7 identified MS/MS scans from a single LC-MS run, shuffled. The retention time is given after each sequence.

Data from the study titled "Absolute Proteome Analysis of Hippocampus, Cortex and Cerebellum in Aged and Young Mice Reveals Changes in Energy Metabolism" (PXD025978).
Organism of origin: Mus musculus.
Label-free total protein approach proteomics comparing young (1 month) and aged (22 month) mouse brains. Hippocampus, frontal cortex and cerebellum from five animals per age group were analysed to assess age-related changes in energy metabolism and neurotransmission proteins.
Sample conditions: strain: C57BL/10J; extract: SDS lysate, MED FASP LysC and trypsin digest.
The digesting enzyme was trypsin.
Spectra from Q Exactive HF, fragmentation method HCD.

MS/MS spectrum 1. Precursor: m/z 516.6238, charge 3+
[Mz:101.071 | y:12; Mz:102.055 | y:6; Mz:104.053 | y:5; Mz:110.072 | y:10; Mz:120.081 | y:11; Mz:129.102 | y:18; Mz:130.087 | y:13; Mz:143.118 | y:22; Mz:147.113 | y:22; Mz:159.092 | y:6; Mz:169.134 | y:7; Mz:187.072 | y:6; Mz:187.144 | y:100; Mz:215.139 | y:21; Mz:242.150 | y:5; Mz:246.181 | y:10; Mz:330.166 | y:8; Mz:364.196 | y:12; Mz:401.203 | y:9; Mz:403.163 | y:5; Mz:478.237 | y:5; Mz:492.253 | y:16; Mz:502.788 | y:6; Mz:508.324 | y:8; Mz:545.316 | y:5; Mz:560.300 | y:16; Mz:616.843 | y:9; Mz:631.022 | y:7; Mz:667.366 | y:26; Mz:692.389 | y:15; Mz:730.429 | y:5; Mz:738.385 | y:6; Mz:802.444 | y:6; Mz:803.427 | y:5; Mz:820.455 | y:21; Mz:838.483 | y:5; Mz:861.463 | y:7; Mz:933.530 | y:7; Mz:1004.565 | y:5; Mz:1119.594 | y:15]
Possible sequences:
  TLTIDAIQFQRGGK | 0.99
Fragment annotation: 187.144: a2 | 667.366: y12(2+) | 147.113: y1 | 215.139: b2 | 129.102: y1-H2O | 560.300: y10(2+) | 692.389: y6 | 1119.594: y10 | 130.087: y1-NH3 | 101.071: immonium Q | 120.081: immonium F | 401.203: int(TIDA) | 616.843: y11(2+) | 330.166: int(TID) | 933.530: y8 | 502.788: y9(2+) | 187.072: int(DA) | 545.316: y5 | 1004.565: y9 | 242.150: int(IQ)
Recorded at 69.3 min

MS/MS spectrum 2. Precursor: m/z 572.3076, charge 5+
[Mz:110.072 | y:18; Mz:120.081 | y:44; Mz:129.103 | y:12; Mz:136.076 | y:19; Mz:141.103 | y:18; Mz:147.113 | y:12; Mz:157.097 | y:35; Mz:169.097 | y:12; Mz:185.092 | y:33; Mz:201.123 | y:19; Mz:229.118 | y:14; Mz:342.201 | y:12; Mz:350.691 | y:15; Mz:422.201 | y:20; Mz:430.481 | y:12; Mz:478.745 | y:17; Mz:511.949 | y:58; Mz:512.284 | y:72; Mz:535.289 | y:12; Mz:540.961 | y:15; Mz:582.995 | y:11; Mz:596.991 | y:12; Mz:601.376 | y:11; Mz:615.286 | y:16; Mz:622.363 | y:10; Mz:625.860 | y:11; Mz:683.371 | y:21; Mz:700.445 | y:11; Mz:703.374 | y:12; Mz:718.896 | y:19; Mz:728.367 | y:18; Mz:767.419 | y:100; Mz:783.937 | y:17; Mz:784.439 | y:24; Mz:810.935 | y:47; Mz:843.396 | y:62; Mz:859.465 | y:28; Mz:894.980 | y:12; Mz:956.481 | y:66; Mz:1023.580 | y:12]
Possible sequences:
  DQRNTLDLIAPSPADVQHWVQGLRK | 0.99
Fragment annotation: 767.419: y13(2+) | 512.284: y13(3+) isotope | 956.481: b8 | 843.396: b7 | 511.949: y13(3+) | 810.935: y14(2+) | 157.097: int(PS-CO) | 185.092: int(PS) | 859.465: y15(2+) | 683.371: y11(2+) | 422.201: b7(2+) | 718.896: y12(2+) | 201.123: int(LD-CO) | 110.072: immonium H | 141.103: int(AP-CO) | 728.367: b6 | 478.745: b8(2+) | 615.286: b5 | 540.961: y14(3+) | 229.118: int(LD) | 894.980: y16(2+) | 147.113: y1 | 169.097: int(AP) | 596.991: y16(3+) | 342.201: int(LDL) | 535.289: b9(2+) | 129.103: y1-H2O | 1023.580: y8 | 700.445: y6 | 601.376: y5 | 625.860: y10(2+)
Recorded at 102.0 min

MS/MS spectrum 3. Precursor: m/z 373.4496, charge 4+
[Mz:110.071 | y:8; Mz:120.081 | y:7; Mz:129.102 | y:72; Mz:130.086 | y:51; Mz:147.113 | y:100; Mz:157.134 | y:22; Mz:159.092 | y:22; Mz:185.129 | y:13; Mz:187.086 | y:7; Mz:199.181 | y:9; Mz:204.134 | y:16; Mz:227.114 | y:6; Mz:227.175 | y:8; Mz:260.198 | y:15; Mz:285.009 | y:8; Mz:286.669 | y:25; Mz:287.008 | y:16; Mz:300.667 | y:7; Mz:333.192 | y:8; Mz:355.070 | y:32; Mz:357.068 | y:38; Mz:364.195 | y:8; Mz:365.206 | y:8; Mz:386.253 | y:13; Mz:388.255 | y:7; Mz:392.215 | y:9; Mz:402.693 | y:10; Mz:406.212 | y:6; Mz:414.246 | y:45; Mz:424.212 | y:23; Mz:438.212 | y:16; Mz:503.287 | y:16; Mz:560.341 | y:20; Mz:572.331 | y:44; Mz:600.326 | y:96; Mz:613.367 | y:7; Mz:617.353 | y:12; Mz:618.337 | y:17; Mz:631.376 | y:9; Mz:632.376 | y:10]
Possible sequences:
  RQRM[+15.9949]ESALDQLK | 0.99
Fragment annotation: 147.113: y1 | 129.102: y1-H2O | 130.086: y1-NH3 | 503.287: y4 | 438.212: b7(2+) | 260.198: y2 | 402.693: b6(2+) | 388.255: y3
Recorded at 28.0 min

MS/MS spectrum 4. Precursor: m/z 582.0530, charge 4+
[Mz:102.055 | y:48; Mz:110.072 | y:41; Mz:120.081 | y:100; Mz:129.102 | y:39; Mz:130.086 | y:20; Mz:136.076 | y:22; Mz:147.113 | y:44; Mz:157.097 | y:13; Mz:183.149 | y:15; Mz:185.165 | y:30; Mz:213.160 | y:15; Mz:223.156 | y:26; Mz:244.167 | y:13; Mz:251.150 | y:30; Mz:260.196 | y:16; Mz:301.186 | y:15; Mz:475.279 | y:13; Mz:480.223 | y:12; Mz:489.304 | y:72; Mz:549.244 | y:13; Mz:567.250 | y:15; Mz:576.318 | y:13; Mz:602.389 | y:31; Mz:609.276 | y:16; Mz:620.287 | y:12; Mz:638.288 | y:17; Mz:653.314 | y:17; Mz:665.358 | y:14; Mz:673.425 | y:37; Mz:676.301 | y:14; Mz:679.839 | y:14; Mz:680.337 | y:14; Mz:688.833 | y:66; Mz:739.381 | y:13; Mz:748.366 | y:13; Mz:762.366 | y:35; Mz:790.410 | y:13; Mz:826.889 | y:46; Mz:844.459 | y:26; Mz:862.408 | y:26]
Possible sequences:
  HINDSAPEVRDAAFEALGTALK | 0.99
Fragment annotation: 120.081: immonium F | 489.304: y5 | 688.833: b13(2+) | 102.055: immonium E | 826.889: b15(2+) | 147.113: y1 | 110.072: immonium H | 129.102: y1-H2O | 673.425: y7 | 762.366: b14(2+) | 602.389: y6 | 251.150: b2 | 862.408: b16(2+) | 223.156: a2 | 844.459: y16(2+) | 130.086: y1-NH3 | 638.288: b6 | 653.314: b12(2+) | 260.196: y2 | 609.276: b11-NH3(2+) | 567.250: b5 | 549.244: b5-H2O | 480.223: b4 | 620.287: b6-H2O
Recorded at 86.4 min

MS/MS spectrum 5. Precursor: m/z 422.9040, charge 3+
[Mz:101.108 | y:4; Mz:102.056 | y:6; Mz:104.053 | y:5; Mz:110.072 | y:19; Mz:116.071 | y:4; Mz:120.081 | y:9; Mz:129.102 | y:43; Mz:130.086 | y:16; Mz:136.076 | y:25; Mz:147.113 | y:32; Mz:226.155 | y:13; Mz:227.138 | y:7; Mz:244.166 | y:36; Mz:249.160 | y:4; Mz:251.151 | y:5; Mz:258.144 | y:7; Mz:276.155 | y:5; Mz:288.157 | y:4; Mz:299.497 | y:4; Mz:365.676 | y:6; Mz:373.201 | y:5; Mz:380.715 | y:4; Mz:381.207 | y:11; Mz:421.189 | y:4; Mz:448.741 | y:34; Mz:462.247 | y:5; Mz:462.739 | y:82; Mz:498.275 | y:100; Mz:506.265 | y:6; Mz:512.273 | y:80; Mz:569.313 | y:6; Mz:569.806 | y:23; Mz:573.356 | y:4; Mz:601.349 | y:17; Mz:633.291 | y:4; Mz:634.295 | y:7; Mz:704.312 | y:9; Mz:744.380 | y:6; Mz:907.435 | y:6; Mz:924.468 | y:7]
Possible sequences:
  FRDRSVYVPK | 0.99
Fragment annotation: 462.739: b7(2+) | 512.273: b8(2+) | 129.102: y1-H2O | 244.166: y2 | 147.113: y1 | 136.076: immonium Y | 130.086: y1-NH3 | 226.155: y2-H2O | 381.207: b6(2+) | 120.081: immonium F | 924.468: b7 | 227.138: y2-NH3 | 744.380: b6-NH3 | 907.435: b7-NH3 | 288.157: b4(2+) | 101.108: immonium K
Recorded at 29.8 min

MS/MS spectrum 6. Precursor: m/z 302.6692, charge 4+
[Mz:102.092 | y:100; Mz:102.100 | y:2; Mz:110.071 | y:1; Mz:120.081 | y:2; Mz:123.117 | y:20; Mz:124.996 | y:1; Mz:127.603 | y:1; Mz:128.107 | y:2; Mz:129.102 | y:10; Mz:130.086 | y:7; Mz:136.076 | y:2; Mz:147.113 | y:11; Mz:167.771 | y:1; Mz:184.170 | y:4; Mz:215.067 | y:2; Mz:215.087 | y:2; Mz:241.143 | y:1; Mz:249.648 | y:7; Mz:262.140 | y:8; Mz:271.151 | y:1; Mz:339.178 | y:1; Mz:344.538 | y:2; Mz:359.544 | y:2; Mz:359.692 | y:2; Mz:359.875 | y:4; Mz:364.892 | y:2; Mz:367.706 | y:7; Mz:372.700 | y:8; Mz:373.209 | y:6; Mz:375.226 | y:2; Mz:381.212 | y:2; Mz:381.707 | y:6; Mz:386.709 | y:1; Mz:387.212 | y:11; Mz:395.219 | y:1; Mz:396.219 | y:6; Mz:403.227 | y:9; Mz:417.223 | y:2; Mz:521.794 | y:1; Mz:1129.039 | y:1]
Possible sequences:
  RGGARYTALDK | 0.99
Fragment annotation: 147.113: y1 | 129.102: y1-H2O | 403.227: precursor(3+) | 372.700: b7-H2O(2+) | 262.140: y2 | 249.648: b5(2+) | 130.086: y1-NH3 | 381.707: b7(2+) | 136.076: immonium Y | 417.223: b8(2+) | 375.226: y3 | 271.151: b3
Recorded at 16.1 min

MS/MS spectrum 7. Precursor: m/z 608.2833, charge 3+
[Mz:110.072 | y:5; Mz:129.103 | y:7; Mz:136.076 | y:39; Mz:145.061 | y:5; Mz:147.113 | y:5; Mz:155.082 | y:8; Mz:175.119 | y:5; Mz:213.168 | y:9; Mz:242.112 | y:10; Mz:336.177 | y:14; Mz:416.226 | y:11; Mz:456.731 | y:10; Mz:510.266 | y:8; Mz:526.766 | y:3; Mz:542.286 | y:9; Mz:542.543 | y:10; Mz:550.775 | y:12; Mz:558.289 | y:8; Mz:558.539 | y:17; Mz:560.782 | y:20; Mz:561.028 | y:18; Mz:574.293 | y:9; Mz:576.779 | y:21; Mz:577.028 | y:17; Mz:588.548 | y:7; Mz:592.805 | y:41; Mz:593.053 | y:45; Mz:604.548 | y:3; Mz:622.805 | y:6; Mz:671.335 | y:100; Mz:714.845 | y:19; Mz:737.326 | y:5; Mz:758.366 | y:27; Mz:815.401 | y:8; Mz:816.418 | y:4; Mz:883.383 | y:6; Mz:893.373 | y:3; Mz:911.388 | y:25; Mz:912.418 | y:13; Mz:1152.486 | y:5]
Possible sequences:
  SGERSGYSSPGSPGTPGSR | 0.99
Fragment annotation: 136.076: immonium Y | 911.388: b9 | 336.177: y7(2+) | 416.226: y4 | 456.731: y10(2+) | 242.112: int(SPG) | 574.293: y6 | 815.401: y9 | 155.082: int(PG) | 737.326: b7 | 1152.486: b12 | 175.119: y1 | 145.061: b2 | 893.373: b9-H2O
Recorded at 24.5 min